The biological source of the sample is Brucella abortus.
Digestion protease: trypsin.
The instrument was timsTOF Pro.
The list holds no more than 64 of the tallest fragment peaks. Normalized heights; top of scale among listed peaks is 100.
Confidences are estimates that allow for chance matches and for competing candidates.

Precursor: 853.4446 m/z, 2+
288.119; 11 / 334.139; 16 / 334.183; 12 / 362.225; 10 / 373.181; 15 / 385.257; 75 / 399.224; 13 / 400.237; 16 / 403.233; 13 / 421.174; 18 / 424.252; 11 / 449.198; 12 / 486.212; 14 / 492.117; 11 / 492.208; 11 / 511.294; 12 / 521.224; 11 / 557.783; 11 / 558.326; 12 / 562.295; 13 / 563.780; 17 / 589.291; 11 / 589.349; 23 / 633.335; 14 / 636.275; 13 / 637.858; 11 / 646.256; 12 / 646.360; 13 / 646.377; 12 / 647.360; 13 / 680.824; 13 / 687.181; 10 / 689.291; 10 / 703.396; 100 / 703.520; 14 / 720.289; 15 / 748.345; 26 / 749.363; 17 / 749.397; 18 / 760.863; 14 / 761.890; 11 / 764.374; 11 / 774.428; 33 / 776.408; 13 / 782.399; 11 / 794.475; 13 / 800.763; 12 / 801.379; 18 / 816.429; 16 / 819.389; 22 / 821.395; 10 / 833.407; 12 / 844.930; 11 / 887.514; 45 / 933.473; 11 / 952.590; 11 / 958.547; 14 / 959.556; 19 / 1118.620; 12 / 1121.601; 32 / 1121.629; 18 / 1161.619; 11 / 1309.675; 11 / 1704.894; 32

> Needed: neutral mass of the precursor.
From (m/z − 1.00728) × 2 we get 1704.875 Da.

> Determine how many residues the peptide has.
Residues: 17.

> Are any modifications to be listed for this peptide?
Negative.

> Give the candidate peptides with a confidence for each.
ALDVADYALAGGGFPIR (high)

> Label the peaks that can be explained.
y3 at 385.257; b4 at 399.224; internal ADYA at 421.174; y5 at 589.349; y6 at 646.360; y7 at 703.396; b7 at 748.345; y8 at 774.428; b8-H2O at 801.379; b8 at 819.389; parent-NH3^2 at 844.930; y9 at 887.514; y10 at 958.547; y11 at 1121.601

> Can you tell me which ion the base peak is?
At m/z 703.396 the ion is y7, which denotes the last 7 residues (GGGFPIR), charge 1+.

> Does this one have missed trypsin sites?
Count: 0.